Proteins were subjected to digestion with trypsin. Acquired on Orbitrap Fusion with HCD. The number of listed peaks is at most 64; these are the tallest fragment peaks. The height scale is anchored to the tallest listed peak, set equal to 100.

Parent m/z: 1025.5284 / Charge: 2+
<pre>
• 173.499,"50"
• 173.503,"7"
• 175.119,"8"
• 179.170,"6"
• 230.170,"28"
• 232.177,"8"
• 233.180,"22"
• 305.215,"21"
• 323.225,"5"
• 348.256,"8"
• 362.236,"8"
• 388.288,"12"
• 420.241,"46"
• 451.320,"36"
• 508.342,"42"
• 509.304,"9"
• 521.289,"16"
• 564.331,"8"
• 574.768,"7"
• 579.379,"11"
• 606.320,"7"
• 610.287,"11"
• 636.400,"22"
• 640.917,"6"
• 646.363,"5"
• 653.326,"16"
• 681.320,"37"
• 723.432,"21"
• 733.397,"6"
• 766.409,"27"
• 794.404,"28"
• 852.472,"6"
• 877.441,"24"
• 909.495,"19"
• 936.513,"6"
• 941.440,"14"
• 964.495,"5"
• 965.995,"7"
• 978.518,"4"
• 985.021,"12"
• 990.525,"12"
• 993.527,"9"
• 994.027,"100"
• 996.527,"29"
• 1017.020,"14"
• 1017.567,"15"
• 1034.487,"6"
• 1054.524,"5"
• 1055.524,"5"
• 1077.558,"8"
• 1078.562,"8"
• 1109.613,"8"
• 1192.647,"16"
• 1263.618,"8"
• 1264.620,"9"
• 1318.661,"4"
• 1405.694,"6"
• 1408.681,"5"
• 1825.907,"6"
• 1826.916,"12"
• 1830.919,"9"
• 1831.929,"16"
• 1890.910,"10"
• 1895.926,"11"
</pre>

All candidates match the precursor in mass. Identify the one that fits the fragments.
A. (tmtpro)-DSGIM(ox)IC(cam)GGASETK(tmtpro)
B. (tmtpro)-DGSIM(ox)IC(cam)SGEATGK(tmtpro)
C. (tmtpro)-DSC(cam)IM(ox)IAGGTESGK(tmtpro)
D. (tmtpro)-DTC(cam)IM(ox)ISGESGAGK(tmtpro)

Option D, (tmtpro)-DTC(cam)IM(ox)ISGESGAGK(tmtpro).

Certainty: high
Marked peaks: 451.32 y1+, 508.34 y2+, 579.38 y3+, 636.40 y4+, 723.43 y5+, 852.47 y6+, 909.50 y7+, 996.53 y8+, 1109.61 y9+, 420.24 b1+, 521.29 b2+, 681.32 b3+, 794.40 b4+, 941.44 b5+, 1054.52 b6+, 978.52 y8-H2O+, 1192.65 y10-CH4SO+, 877.44 b5-CH4SO+, 990.53 b6-CH4SO+, 1077.56 b7-CH4SO+, 1263.62 b9-CH4SO+, 653.33 a3+, 766.41 a4+, 993.53 precursor-CH4SO++, 1017.02 precursor-NH3++, 305.22 tag ion, 1055.52 b6+ 13C, 1078.56 b7-CH4SO+ 13C, 1264.62 b9-CH4SO+ 13C
Likely also present: (tmtpro)-GFHSGEDNALITTAASR/2 at m/z 1026.03, with 175.12 y1+, 509.30 b2+, 606.32 y6+, 646.36 b3+, 733.40 b4+, 1017.57 y10+, 1034.49 b7+, 1318.66 y13+, 1405.69 y14+